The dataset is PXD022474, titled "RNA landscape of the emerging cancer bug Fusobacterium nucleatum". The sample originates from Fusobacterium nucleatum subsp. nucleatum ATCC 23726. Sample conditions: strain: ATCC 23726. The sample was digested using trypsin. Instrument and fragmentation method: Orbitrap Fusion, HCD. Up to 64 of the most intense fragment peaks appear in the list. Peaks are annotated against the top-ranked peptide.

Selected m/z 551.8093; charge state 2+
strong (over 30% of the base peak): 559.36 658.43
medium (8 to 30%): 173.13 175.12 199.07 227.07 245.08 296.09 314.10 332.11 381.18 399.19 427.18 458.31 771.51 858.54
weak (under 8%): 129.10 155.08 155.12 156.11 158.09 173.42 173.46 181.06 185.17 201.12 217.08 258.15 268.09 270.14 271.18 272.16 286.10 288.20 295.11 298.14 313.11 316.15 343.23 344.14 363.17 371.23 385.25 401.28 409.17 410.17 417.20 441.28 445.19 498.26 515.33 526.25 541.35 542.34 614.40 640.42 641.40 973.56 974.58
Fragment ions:
y1: 175.12
y2: 288.20
y3: 401.28
y4: 458.31
y5: 559.36
y6: 658.43
y7: 771.51
y8: 858.54
b2: 245.08
b3: 332.11
b4: 445.19
y1-17: 158.09
y2-17: 271.18
y4-17: 441.28
y5-18: 541.35
y5-17: 542.34
y6-18: 640.42
y6-17: 641.40
b2-18: 227.07
b3-18: 314.10
b4-18: 427.18
b5-18: 526.25
a2: 217.08
a4: 417.20
internal-SI-28: 173.13
internal-SI: 201.12
internal-VTG: 258.15
internal-DSI-18: 298.14
internal-DSI: 316.15
internal-IVTG: 371.23
internal-TGII: 385.25
Assignment: EDSIVTGIIR
P(correct): 99%
Modifications: none
Calculated mass: 1101.6030 Da
Matched intensity: 77%
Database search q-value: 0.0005
Taxon: Fusobacterium nucleatum
Measured neutral mass: 1101.604 Da
Residues the ladder does not order: E1-D2